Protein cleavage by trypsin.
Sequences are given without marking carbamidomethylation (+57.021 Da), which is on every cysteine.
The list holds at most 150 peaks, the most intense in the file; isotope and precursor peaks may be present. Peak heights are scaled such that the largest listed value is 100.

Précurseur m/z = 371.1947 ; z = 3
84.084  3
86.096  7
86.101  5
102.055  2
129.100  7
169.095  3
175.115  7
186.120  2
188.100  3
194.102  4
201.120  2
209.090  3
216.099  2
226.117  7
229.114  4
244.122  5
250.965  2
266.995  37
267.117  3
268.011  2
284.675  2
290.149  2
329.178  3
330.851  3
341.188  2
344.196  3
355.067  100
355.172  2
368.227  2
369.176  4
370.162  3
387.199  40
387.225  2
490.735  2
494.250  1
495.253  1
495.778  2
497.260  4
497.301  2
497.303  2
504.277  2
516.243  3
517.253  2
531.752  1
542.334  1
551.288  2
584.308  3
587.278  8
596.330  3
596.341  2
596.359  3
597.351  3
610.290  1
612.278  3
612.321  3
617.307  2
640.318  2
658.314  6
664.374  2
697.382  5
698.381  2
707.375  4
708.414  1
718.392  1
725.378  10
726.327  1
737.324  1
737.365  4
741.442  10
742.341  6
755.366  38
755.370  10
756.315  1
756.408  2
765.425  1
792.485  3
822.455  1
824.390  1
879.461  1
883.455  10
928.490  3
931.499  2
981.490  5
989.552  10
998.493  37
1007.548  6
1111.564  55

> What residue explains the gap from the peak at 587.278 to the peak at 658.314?
The two peaks differ by 71.036; this matches alanine (A), residue mass 71.037.

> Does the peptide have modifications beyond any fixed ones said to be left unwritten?
No.

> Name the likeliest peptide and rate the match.
IDKPAAEPDR
Estimated probability: 99%
Alternative assignments: n/a

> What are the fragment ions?
290.15 y(2), 387.20 y(3), 194.10 y(3)^2+, 516.24 y(4), 587.28 y(5), 658.31 y(6), 755.37 y(7), 883.46 y(8), 998.49 y(9), 229.11 b(2), 596.34 b(6), 725.38 b(7), 737.37 y(7)-18, 369.18 y(7)-18^2+, 490.74 y(9)-18^2+, 707.38 b(7)-18, 201.12 a(2), 368.23 int. KPAA, 86.10 Imm-L/I, 102.06 Imm-E